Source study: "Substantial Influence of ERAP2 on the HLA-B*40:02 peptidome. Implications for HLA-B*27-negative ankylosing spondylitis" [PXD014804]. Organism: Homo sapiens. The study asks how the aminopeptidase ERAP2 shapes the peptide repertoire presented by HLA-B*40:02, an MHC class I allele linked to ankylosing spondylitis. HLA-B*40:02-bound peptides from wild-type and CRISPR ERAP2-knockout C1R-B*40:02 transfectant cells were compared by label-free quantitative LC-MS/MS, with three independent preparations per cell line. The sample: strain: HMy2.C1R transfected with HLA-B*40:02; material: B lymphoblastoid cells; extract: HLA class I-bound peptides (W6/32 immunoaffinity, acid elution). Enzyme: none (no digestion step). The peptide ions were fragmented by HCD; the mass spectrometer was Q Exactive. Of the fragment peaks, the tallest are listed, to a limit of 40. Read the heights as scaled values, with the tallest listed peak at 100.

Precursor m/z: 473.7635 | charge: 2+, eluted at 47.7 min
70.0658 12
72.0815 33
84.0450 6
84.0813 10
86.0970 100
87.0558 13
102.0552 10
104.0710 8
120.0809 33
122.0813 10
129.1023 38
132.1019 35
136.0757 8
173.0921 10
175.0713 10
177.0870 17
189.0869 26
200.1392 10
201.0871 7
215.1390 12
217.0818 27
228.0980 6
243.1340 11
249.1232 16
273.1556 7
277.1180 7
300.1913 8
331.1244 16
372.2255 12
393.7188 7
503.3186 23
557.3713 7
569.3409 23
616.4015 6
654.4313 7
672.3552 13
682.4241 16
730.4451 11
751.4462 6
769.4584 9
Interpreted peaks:
132.1019 y1
503.3186 y5
616.4015 y6
730.4451 y7
217.0818 b2
331.1244 b3
215.1390 y4-NH3^2
300.1913 y6-NH3^2
189.0869 a2
273.1556 internal GSK
372.2255 internal GSKV
72.0815 V immonium
84.0450 E-H2O immonium
84.0813 K-NH3 immonium
86.0970 L/I immonium
87.0558 N immonium
102.0552 E immonium
Sequence: SENIGSKVL
How sure: 70%
Alternative assignments: SENIKDKL, probability 30%
Measured neutral mass: 945.512 Da